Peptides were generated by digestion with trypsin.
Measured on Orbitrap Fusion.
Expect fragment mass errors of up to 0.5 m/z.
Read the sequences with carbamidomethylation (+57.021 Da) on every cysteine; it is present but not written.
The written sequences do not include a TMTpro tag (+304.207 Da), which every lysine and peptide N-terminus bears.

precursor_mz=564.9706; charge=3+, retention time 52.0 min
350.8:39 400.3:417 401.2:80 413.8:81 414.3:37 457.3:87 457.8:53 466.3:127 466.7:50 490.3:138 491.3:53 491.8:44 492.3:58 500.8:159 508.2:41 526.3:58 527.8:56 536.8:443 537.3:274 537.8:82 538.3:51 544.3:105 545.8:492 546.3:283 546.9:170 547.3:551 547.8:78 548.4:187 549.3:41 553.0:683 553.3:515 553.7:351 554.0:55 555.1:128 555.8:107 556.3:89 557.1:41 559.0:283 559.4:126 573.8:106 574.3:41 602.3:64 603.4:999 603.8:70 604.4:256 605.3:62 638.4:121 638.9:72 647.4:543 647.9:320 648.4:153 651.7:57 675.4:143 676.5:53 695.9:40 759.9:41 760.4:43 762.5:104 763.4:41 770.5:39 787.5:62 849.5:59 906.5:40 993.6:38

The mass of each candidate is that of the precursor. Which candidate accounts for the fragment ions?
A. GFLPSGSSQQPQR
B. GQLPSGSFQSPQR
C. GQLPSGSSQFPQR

Choice C, GQLPSGSSQFPQR. The matched b and y ions number 2 for A, 10 for B and 12 for C.

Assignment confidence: 0.99
Peak identities: 400.3 (y3) | 547.3 (y4) | 675.4 (y5) | 762.5 (y6) | 849.5 (y7) | 906.5 (y8) | 993.6 (y9) | 545.8 (y10^2) | 602.3 (y11^2) | 490.3 (b2) | 603.4 (b3) | 787.5 (b5) | 466.3 (b7^2) | 573.8 (b9^2) | 647.4 (b10^2) | 695.9 (b11^2) | 759.9 (b12^2) | 770.5 (b5-NH3) | 413.8 (b6-H2O^2) | 457.3 (b7-H2O^2) | 500.8 (b8-H2O^2) | 638.4 (b10-H2O^2) | 559.0 (prec-H2O^3) | 401.2 (y3 M+1) | 491.3 (b2 M+1) | 676.5 (y5 M+1) | 763.4 (y6 M+1)